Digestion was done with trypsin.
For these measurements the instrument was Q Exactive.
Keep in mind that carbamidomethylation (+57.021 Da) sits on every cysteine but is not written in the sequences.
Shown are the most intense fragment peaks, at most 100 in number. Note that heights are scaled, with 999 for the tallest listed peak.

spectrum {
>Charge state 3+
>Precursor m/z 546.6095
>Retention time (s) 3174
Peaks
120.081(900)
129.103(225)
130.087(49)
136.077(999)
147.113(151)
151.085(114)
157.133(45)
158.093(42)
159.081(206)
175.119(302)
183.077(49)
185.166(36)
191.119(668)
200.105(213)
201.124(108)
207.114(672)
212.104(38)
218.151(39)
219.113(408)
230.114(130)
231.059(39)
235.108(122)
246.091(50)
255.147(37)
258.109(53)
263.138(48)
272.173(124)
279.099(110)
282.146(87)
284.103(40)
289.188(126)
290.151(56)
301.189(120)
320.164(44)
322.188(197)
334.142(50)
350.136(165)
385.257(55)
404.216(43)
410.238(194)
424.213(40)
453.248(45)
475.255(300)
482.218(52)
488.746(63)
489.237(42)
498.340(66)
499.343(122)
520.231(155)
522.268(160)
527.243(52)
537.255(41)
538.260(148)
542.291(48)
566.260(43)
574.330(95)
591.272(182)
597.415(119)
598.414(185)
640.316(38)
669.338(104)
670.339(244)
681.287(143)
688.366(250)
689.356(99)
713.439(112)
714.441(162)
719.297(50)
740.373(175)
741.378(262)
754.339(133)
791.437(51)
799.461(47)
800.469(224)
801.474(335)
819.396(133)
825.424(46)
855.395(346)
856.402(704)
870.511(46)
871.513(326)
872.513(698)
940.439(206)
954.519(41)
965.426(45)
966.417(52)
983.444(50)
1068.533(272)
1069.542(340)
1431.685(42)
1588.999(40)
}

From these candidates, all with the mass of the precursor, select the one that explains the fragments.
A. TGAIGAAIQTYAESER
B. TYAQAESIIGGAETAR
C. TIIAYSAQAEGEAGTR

Option A, TGAIGAAIQTYAESER.

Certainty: confident
Labelled peaks:
Y immonium	136.077
y1-NH3	158.093
y1	175.119
b3-H2O	212.104
b3	230.114
b6-H2O	453.248
y4	520.231
b7	542.291
y5	591.272
y14²⁺	740.373
y6	754.339
y7	855.395
y8-H2O	965.426
y8-NH3	966.417
y8	983.444